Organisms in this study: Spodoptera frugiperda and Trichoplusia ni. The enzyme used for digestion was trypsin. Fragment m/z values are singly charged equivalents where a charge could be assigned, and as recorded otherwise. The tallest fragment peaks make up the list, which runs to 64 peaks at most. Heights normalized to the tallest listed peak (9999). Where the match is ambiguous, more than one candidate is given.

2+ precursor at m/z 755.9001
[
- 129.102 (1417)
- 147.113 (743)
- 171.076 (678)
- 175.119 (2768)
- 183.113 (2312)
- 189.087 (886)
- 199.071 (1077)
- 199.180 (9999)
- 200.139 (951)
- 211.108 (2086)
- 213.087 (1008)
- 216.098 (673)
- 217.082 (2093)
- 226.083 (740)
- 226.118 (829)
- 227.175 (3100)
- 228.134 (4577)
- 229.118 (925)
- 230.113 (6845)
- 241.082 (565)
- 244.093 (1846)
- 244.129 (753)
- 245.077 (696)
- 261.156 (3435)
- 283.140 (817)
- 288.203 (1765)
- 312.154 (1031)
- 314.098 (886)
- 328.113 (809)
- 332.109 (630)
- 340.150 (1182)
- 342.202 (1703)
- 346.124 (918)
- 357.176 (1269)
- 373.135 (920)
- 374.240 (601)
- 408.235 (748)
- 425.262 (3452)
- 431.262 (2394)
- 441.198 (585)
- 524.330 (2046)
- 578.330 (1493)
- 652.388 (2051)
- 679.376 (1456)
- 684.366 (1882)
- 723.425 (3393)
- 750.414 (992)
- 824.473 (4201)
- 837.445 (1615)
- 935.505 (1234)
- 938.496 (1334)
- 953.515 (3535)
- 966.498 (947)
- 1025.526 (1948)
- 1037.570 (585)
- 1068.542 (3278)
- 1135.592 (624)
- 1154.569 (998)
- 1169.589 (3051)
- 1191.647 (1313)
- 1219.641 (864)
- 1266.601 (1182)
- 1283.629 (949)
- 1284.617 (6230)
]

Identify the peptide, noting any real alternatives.
LLDTDETAQVHLR
How sure: confident

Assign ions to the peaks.
y1 (175.119); internal DT-CO (189.087); internal DT-H2O (199.071); a2 (199.180); internal QV-CO (200.139); internal DT (217.082); b2 (227.175); internal QV (228.134); internal LD (229.118); internal DE (245.077); y2 (288.203); internal DTD-H2O (314.098); internal TDE-H2O (328.113); internal DTD (332.109); b3 (342.202); internal TDE (346.124); y3-NH3 (408.235); y3 (425.262); y4 (524.330); y5 (652.388); y6 (723.425); y7 (824.473); y8-H2O (935.505); y8 (953.515); y9 (1068.542); y10 (1169.589); y11-H2O (1266.601); y11 (1284.617)

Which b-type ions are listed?
b2 and b3.

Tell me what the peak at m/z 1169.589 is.
m/z 1169.589 is identified as y10, representing the last 10 residues (TDETAQVHLR), charge 1+.

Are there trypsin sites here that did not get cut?
No.

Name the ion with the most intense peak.
m/z 199.180 is a2: the first 2 residues (LL), charge 1+, minus CO.